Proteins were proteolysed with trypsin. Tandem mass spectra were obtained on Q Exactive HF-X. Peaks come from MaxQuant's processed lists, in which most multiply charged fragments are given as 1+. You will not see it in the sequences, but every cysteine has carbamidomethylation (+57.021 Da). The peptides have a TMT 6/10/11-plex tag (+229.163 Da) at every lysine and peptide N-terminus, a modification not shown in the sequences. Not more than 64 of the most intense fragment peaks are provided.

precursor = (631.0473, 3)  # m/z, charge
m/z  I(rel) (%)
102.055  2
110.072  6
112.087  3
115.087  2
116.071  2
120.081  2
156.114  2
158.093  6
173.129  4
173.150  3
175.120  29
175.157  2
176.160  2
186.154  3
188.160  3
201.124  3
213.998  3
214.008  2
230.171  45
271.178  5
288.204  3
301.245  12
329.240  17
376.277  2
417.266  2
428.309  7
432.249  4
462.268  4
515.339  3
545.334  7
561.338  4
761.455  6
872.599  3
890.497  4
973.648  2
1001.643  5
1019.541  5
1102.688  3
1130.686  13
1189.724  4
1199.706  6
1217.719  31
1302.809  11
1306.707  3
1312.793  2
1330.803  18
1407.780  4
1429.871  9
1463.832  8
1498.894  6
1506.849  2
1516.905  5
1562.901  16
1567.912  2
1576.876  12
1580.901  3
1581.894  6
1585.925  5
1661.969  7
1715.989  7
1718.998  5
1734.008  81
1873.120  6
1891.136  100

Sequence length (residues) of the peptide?
Number of residues: 13.

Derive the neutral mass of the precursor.
Mass (neutral) 1890.120 Da, computed as (m/z − 1.00728) × 3.

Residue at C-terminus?
Arginine [R].

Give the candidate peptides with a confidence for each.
{"VVSKEESIVSSLR": "99%"}

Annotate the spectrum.
ion	m/z
E immonium	102.055
R-NH3 immonium	112.087
y1-NH3	158.093
y1	175.120
whole tag	230.171
y2-NH3	271.178
y2	288.204
a1	301.245
b1	329.240
b2	428.309
y4	462.268
b3	515.339
y5	561.338
y7	761.455
b4	872.599
y8	890.497
a5	973.648
b5	1001.643
y9	1019.541
a6	1102.688
b6	1130.686
a7	1189.724
b7-H2O	1199.706
b7	1217.719
a8	1302.809
b8-H2O	1312.793
b8	1330.803
b9	1429.871
y11	1463.832
b10-H2O	1498.894
b10	1516.905
y12	1562.901
b11-H2O	1585.925
precursor	1891.136

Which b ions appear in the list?
b1, b2, b3, b4, b5, b6, b7, b8, b9 and b10.

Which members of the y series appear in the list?
y1, y2, y4, y5, y7, y8, y9, y11 and y12.